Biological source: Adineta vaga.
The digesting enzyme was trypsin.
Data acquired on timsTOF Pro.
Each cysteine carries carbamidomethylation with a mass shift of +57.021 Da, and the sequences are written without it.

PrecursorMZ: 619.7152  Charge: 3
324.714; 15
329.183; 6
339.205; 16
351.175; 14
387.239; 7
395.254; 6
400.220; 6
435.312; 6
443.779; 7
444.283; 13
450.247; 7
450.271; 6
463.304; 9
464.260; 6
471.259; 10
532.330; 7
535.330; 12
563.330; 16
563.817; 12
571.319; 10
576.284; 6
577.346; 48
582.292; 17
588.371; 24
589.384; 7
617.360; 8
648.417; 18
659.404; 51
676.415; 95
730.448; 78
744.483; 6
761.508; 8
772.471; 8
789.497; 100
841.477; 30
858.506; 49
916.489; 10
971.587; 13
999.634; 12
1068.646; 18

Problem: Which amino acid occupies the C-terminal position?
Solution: The residue is lysine (K).

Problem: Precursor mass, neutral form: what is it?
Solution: Neutral mass = 3 × (m/z − 1.00728) = 1856.124 Da.

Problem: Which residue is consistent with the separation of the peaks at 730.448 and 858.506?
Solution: Observed 128.058, residue mass 128.059, matched to glutamine (Q).

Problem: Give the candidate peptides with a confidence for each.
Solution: LIVHNVLPIQAATNILK, 99%

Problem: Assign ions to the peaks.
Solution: 789.50 b7, 676.42 b6, 730.45 y7, 659.40 y6, 858.51 y8, 577.35 b5, 841.48 y8-NH3, 588.37 y5, 648.42 a6, 1068.65 y10, 339.21 int. PIQ, 351.18 int. VHN, 971.59 y9, 999.63 b9, 463.30 b4, 761.51 a7, 772.47 b7-NH3, 443.78 b8++, 450.25 int. VHNV, 464.26 int. IVHN, 395.25 b7++, 400.22 int. ATNI, 329.18 int. TNI

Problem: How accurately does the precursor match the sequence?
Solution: By calculation the m/z is 619.7155, which means an error of -0.5 ppm.